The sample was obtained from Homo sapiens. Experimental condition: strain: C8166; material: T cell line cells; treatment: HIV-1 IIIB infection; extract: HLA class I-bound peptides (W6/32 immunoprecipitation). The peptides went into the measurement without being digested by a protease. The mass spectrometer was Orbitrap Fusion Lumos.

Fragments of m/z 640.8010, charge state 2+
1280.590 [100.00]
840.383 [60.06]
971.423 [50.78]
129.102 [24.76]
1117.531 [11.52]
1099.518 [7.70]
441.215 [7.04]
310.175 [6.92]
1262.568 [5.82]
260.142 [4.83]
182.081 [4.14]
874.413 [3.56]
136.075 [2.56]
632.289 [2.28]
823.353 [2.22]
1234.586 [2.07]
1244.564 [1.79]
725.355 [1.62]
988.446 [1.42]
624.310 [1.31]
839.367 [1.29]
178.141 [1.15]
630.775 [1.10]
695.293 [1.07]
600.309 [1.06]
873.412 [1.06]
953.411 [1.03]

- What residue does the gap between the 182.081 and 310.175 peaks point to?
  The step is 128.094; lysine (K) has residue mass 128.095 and matches it.

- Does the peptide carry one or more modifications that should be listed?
  Yes. To be listed: cyclisation to pyroglutamate on the N-terminus.

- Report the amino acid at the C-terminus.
  Y (tyrosine).

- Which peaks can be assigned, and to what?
  136.075: immonium Y; 182.081: y1; 260.142: int(MK); 310.175: y2; 441.215: y3; 624.310: b5; 632.289: prec-NH3++; 725.355: b6; 823.353: b7-NH3; 840.383: b7; 953.411: b8-H2O; 971.423: b8; 1099.518: b9; 1280.590: prec

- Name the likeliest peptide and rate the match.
  (pyro)-QEIRNTDMKY, probability 0.99

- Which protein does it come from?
  Transcription elongation factor A protein 1 (TCEA1, P23193), residues 178 to 187.

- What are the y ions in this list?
  y1, y2 and y3.